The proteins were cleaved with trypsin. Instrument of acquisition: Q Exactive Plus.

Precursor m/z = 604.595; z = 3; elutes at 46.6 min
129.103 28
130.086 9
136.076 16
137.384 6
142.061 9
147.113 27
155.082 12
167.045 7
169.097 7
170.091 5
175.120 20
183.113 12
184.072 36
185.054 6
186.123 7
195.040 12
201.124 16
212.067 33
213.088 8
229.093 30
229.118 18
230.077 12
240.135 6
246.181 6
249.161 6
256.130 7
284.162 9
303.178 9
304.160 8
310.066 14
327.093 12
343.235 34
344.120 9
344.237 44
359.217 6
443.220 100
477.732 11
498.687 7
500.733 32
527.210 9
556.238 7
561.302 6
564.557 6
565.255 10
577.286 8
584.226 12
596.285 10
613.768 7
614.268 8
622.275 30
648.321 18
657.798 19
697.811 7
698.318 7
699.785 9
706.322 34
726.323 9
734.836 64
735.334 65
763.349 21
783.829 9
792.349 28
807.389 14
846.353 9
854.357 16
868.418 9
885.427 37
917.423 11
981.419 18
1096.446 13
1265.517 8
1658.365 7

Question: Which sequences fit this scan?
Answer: NNDGPANEN[Deamidated]GYGGGYRR 0.99

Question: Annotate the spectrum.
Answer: 175.120 [y1] | 885.427 [y8] | 443.220 [y8^2+] | 500.733 [y9^2+] | 565.255 [y10^2+] | 622.275 [y11^2+] | 657.798 [y12^2+] | 706.322 [y13^2+] | 734.836 [y14^2+] | 792.349 [y15^2+] | 229.093 [b2] | 344.120 [b3] | 648.321 [y6-17] | 613.768 [y11-17^2+] | 697.811 [y13-17^2+] | 726.323 [y14-17^2+] | 783.829 [y15-17^2+] | 212.067 [b2-17] | 327.093 [b3-17] | 155.082 [GP internal] | 169.097 [PA internal] | 230.077 [ND internal] | 527.210 [PANEN[Deamidated] internal] | 136.076 [imm. Y] | 614.268 [y11-17^2+ isotope] | 698.318 [y13-17^2+ isotope] | 735.334 [y14^2+ isotope]

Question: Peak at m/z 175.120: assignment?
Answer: m/z: 175.120 | Ion: y1 | Description: the last residue (R), charge 1+

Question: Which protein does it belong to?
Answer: RGG repeats nuclear RNA binding protein B (RGGB, O23593), residues 84 to 100; number of other genes with the same peptide: 3.

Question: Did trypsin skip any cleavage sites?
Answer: 1 skipped, after R16.

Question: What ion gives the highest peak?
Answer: Identity of m/z 443.220: y8^2+ - the last 8 residues (GYGGGYRR), charge 2+.